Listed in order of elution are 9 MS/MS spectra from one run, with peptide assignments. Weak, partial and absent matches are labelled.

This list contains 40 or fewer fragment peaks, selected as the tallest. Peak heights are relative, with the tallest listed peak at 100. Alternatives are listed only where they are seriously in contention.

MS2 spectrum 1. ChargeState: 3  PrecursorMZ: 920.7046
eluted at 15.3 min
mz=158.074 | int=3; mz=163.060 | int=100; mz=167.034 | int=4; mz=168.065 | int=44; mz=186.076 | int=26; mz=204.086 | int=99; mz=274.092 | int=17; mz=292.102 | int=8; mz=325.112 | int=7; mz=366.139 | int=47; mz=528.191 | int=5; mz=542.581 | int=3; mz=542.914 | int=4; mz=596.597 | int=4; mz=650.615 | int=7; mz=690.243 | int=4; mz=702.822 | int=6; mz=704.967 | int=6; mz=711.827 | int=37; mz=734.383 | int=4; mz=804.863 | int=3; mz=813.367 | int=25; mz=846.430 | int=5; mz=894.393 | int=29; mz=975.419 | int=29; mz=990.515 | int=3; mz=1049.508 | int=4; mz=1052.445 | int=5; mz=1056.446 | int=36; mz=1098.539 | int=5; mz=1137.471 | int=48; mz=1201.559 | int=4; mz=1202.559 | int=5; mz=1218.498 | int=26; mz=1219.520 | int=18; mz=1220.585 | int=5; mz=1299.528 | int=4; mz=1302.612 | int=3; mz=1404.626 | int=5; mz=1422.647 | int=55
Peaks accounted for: none made
Likeliest peptide: no confident match
Measured neutral mass: 2759.092 Da

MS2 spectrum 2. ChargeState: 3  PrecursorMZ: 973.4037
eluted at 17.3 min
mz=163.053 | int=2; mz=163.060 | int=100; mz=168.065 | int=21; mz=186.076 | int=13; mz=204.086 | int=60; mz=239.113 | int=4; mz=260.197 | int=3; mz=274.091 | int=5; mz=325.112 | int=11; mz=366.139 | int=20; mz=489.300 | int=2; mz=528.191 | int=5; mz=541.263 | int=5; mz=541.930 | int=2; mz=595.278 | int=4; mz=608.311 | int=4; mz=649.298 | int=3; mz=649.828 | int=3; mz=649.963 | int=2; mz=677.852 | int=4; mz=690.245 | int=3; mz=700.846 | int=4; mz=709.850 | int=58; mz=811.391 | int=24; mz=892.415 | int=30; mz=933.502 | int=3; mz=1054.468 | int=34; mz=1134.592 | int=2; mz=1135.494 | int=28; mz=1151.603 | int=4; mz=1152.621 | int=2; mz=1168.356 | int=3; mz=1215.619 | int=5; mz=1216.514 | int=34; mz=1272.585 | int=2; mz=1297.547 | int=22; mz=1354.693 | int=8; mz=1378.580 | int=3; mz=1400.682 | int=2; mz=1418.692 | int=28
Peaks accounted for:
* 260.197 = y2 +LK
* 489.300 = y4 +TQ
* 239.113 = b2 +HT
* 168.065 = HexNAc-2H2O
* 186.076 = HexNAc-H2O
* 204.086 = HexNAc
* 366.139 = HexHexNAc
* 528.191 = Hex2HexNAc
* 541.263 = Y2(3+)
* 595.278 = Y3(3+)
* 608.311 = Y0(2+)
* 649.298 = Y4(3+)
* 709.850 = Y1(2+)
* 811.391 = Y2(2+)
* 892.415 = Y3(2+)
* 1054.468 = Y5(2+)
* 1215.619 = Y0
* 1418.692 = Y1
Likeliest peptide: HTNM(+15.99)NLTQLK plus an N-glycan near 1703 Da; its composition is open
Certainty: 90%
Measured neutral mass: 2917.189 Da

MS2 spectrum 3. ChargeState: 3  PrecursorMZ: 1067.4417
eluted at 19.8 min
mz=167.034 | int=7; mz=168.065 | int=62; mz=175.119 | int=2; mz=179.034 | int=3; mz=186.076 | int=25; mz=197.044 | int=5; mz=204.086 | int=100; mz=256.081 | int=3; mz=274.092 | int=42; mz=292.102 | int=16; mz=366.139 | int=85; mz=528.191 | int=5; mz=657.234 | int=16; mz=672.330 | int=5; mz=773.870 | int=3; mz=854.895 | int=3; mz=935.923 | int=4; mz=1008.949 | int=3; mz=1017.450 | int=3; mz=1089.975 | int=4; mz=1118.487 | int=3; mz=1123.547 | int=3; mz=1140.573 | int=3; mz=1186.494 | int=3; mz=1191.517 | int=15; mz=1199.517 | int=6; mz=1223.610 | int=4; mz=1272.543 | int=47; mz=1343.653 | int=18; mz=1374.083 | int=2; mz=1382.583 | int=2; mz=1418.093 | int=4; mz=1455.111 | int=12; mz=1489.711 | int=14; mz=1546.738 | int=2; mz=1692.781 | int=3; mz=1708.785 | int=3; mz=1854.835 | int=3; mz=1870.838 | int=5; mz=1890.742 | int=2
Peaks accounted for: none made
Likeliest peptide: no peptide assigned
Measured neutral mass: 3199.303 Da

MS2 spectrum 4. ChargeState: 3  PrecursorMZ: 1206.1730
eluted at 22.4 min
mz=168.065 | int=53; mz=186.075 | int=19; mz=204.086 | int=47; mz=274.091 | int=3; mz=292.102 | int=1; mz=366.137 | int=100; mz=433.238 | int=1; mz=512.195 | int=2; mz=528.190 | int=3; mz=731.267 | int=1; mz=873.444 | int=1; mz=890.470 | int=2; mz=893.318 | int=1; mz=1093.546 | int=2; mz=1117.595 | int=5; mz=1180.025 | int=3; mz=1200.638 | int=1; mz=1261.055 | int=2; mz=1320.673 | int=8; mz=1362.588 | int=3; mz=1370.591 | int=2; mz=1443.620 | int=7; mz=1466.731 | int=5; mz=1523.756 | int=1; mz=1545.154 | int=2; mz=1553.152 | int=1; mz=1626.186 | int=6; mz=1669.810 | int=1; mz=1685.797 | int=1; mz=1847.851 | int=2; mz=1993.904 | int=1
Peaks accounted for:
* 433.238 = y4
* 890.470 = y8
* 873.444 = y8-NH3
* 168.065 = HexNAc-2H2O
* 186.075 = HexNAc-H2O
* 204.086 = HexNAc
* 366.137 = HexHexNAc
* 512.195 = HexHexNAcFuc
* 528.190 = Hex2HexNAc
* 1117.595 = Y0
* 1320.673 = Y1
* 1466.731 = Y1+Fuc
* 1523.756 = Y2
* 1669.810 = Y2+Fuc
* 1685.797 = Y3
* 1847.851 = Y4
Likeliest peptide: VQPFNVTQGK with an N-glycan of about 2499 Da, composition not settled
Certainty: 90%
Measured neutral mass: 3615.497 Da

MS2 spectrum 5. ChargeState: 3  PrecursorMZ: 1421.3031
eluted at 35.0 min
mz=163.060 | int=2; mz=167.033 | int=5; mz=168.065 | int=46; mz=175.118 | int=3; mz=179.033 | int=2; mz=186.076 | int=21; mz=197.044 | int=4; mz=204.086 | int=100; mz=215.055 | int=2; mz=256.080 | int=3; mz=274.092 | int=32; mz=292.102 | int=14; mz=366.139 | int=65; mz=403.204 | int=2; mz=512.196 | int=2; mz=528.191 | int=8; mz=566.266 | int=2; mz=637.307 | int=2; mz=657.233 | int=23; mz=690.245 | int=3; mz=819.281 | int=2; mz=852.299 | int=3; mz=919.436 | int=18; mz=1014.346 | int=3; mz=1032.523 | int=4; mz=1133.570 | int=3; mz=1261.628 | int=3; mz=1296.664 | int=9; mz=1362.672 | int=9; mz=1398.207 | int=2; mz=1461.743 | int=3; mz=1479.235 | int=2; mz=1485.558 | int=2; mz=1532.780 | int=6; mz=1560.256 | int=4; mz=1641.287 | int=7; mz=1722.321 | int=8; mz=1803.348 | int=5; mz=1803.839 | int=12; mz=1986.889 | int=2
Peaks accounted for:
* 175.118 = y1 +R
* 403.204 = y3 +NN
* 566.266 = y4 +Y
* 637.307 = y5 +A
* 919.436 = y8 +PNA
* 1032.523 = y9 +L
* 1133.570 = y10 +T
* 1261.628 = y11 +Q
* 1362.672 = y12 +T
* 1461.743 = y13 +V
* 1532.780 = y14 +A
* 168.065 = HexNAc-2H2O
* 186.076 = HexNAc-H2O
* 204.086 = HexNAc
* 274.092 = NeuAc-H2O
* 292.102 = NeuAc
* 366.139 = HexHexNAc
* 528.191 = Hex2HexNAc
* 657.233 = HexHexNAcNeuAc
* 1296.664 = Y1(2+)
* 1398.207 = Y2(2+)
* 1479.235 = Y3(2+)
* 1560.256 = Y4(2+)
* 1641.287 = Y5(2+)
Likeliest peptide: VNLTTNTIAVTQTLPNAAYNNR carrying about 1873 Da of N-glycan of unsettled composition
Certainty: 90%
Measured neutral mass: 4260.887 Da

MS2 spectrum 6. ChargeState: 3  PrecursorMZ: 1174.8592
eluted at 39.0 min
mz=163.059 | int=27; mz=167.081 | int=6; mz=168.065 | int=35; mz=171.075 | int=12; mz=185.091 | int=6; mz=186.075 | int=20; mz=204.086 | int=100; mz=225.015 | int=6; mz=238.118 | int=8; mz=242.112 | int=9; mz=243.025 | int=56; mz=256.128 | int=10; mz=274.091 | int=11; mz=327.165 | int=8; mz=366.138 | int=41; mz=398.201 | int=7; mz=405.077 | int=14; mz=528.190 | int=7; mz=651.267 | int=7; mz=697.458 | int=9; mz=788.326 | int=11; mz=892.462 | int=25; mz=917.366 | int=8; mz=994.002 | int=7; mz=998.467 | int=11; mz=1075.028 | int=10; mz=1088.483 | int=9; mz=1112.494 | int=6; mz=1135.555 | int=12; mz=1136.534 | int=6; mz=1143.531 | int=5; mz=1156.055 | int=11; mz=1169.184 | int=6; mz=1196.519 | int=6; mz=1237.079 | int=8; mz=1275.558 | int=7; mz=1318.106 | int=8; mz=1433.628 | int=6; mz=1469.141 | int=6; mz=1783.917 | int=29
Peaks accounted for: none made
Likeliest peptide: no confident match
Measured neutral mass: 3521.556 Da

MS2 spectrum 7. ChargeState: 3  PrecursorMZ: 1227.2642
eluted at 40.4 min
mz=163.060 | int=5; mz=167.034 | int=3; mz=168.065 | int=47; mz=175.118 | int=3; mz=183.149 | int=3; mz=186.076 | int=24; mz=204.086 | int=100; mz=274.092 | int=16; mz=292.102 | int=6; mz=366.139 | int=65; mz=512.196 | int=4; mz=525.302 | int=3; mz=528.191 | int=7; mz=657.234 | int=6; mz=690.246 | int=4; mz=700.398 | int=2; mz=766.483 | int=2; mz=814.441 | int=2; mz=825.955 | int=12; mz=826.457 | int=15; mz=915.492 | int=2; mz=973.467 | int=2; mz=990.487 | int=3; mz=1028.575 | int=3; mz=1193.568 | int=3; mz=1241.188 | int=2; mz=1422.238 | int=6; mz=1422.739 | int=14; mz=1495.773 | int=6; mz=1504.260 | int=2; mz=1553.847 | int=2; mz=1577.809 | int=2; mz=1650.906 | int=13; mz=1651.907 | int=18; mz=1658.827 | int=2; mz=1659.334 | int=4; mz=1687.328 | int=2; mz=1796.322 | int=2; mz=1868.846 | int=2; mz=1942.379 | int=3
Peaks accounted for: none made
Likeliest peptide: no reliable match
Measured neutral mass: 3678.771 Da

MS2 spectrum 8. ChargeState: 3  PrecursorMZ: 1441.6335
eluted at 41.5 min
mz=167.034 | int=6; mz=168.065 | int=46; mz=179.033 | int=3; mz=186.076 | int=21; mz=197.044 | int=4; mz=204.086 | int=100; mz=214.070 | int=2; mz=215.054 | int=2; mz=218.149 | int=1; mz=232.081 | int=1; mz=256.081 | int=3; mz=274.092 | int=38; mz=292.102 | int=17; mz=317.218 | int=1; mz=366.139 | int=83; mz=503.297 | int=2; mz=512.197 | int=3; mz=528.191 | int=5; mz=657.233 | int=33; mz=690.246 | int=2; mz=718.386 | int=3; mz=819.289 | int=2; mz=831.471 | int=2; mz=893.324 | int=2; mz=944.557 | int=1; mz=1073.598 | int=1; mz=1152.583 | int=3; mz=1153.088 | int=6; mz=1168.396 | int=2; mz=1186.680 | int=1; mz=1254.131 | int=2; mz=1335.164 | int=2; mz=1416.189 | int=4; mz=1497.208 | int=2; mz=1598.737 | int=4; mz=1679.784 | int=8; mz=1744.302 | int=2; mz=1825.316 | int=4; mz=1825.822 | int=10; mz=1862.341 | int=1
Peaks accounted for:
* 218.149 = y2 +AK
* 317.218 = y3 +V
* 503.297 = y4 +W
* 718.386 = y6 +NT
* 831.471 = y7 +I
* 944.557 = y8 +L
* 1073.598 = y9 +E
* 1186.680 = y10 +L
* 168.065 = HexNAc-2H2O
* 186.076 = HexNAc-H2O
* 204.086 = HexNAc
* 274.092 = NeuAc-H2O
* 292.102 = NeuAc
* 366.139 = HexHexNAc
* 512.197 = HexHexNAcFuc
* 528.191 = Hex2HexNAc
* 657.233 = HexHexNAcNeuAc
* 1152.583 = Y1(2+)
* 1254.131 = Y2(2+)
* 1335.164 = Y3(2+)
* 1416.189 = Y4(2+)
* 1497.208 = Y5(2+)
* 1153.088 = Y1(2+) 13C
Likeliest peptide: VLSN(+2221.79)NSDANLELINTWVAK
Certainty: 90%
Theoretical neutral mass: 4321.8729 Da | Precursor mass error: +1.3 ppm | Cleavages seen: 8 of 18 | Measured neutral mass: 4321.879 Da

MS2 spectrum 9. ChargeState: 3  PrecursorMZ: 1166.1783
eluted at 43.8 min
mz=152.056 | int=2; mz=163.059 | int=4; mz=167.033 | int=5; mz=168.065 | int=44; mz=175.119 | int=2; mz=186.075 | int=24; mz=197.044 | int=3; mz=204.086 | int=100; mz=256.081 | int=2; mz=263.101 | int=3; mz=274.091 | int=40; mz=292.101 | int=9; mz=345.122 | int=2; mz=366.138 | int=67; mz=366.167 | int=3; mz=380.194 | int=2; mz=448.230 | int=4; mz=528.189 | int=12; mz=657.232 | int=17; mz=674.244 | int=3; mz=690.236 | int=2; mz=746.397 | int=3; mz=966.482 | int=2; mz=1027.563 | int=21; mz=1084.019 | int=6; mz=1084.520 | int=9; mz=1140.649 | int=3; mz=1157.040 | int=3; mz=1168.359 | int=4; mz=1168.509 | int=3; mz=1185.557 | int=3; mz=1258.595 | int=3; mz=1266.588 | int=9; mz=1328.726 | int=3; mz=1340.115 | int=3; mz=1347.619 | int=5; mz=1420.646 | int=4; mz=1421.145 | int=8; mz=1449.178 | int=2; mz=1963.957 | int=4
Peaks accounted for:
* 175.119 = y1 +R
* 448.230 = y3 +SW
* 746.397 = y6 +NLA
* 1027.563 = y9 +PAL
* 1140.649 = y10 +L
* 1328.726 = y12 +ST
* 263.101 = b2 +DF
* 168.065 = HexNAc-2H2O
* 186.075 = HexNAc-H2O
* 204.086 = HexNAc
* 274.091 = NeuAc-H2O
* 292.101 = NeuAc
* 366.138 = HexHexNAc
* 528.189 = Hex2HexNAc
* 657.232 = HexHexNAcNeuAc
* 1084.019 = Y1(2+)
* 1185.557 = Y2(2+)
* 1258.595 = Y2+Fuc(2+)
* 1266.588 = Y3(2+)
* 1347.619 = Y4(2+)
* 1963.957 = Y0
* 1084.520 = Y1(2+) 13C
Likeliest peptide: DFVN(+1532.55)C(+57.02)STLPALNLASWR
Certainty: 90%
Theoretical neutral mass: 3495.5121 Da | Precursor mass error: +0.3 ppm | Cleavages seen: 7 of 16 | Measured neutral mass: 3495.513 Da

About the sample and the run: Tissue samples come in paired C and N pieces from nine donors (G2–G10), possibly cancer and adjacent normal tissue. Plasma and RB samples were processed in triplicate with additional pretreatment variants (SMSC, RPR). For digestion, trypsin was used. Frag. method: HCD.